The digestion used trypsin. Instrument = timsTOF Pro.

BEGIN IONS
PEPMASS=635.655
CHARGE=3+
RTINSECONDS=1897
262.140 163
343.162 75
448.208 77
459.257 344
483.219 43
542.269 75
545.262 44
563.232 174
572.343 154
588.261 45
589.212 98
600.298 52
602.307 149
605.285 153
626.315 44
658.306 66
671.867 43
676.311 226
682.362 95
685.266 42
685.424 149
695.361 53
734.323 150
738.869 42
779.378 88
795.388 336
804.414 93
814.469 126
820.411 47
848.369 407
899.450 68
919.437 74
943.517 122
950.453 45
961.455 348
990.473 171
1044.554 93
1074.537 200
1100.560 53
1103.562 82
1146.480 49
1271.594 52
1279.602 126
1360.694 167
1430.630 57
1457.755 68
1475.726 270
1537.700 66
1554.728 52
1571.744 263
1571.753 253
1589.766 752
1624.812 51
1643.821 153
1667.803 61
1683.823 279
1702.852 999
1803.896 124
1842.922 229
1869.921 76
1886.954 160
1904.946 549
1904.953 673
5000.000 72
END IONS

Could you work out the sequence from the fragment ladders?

For precursor m/z 635.655 and charge 3+: neutral mass 1903.943 Da.

y ladder, starting at 19.018 for water plus a proton, read from the C-terminus:
y2 262.140: +243.122 = possibly D + K, or R + S
y ion 448.208: +186.068 = possibly W, or A + D, or E + G
y ion 563.232: +115.024 = D
y ion 676.311: +113.079 = L/I
y ion 804.414: +128.103 = K
y ion 919.437: +115.023 = D
y ion 990.473: +71.036 = A
y ion 1103.562: +113.089 = L/I
y ion 1360.694: +257.132 = possibly A + W, or E + K, or R + T
y ion 1475.726: +115.032 = D
y ion 1589.766: +114.040 = N
y ion 1702.852: +113.086 = L/I
y ion 1803.896: +101.044 = T
The gap from the last y ion to the whole peptide (MH+) is 101.05, which corresponds to T

The b ions, taken from the N-terminus, build up from a proton (1.007):
b ion 545.262: +544.255 = an unassigned stretch
b ion 1457.755: +912.493 = an unassigned stretch
b ion 1643.821: +186.066 = possibly W, or A + D, or E + G
MH+ less water exceeds the last b ion by 243.12, corresponding to possibly D + K, or G + W, or R + S

From these steps alone: TTLND(257.132 Da)LADKLD(186.066 Da)(243.122 Da). Leu and Ile weigh the same, so both are written L.

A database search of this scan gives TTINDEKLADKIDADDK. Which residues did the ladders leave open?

EK accounts for the 257.132 gap (calc. 257.138).
AD accounts for the 186.066 gap (calc. 186.064).
DK accounts for the 243.122 gap (calc. 243.122).
The whole peptide comes to 1903.937 Da, against 1903.943 measured.

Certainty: very high, 99%
Marked peaks:
262.140	y2
448.208	y4
563.232	y5
676.311	y6
804.414	y7
919.437	y8
990.473	y9
1103.562	y10
1360.694	y12
1475.726	y13
1589.766	y14
795.388	y14++
1702.852	y15
1803.896	y16
545.262	b5
671.867	b12++
1457.755	b13
1643.821	b15
658.306	y6-H2O
1571.753	y14-H2O
542.269	b10-H2O++
1904.946	p
343.162	internal IND